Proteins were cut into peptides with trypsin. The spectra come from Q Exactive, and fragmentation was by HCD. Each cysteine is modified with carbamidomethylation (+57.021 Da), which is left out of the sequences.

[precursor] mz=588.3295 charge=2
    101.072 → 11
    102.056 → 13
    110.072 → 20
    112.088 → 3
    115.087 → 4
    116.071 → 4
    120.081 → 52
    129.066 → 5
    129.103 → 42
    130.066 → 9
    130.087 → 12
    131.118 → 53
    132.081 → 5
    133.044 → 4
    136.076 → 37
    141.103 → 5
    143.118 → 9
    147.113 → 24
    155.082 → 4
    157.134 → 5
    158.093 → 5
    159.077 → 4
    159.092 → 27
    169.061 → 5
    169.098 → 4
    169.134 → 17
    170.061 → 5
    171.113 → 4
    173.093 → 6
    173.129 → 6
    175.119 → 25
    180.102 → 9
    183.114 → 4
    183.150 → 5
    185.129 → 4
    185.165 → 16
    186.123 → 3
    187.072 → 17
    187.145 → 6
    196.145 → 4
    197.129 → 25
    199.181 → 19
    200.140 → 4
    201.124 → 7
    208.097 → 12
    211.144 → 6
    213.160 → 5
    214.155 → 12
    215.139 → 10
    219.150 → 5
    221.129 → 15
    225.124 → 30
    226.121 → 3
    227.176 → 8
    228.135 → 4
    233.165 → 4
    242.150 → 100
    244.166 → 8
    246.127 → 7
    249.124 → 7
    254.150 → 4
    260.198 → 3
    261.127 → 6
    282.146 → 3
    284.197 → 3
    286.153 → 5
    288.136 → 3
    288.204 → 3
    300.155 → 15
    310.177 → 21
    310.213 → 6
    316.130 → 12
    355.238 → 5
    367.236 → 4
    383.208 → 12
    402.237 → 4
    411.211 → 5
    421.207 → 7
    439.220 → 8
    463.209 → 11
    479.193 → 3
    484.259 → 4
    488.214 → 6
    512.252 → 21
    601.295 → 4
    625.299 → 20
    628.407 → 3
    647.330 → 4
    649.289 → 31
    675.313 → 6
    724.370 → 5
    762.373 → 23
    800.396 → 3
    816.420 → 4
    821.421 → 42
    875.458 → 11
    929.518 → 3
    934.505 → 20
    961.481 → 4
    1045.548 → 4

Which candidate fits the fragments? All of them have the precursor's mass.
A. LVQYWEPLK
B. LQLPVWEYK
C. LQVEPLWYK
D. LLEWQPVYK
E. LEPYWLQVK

Answer: B

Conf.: confident, 99%
Marked peaks: imm Q (101.072); imm E (102.056); y1-H2O (129.103); y1-NH3 (130.087); imm Y (136.076); y1 (147.113); imm W (159.092); a2 (214.155); b2-NH3 (225.124); b2 (242.150); y2 (310.177); int LPV (310.213); b3 (355.238); int PVW (383.208); y6^2 (411.211); y3-H2O (421.207); y3 (439.220); int WEY (479.193); int PVWE (512.252); y4 (625.299); int PVWEY (675.313); y5 (724.370); y6 (821.421); y7 (934.505)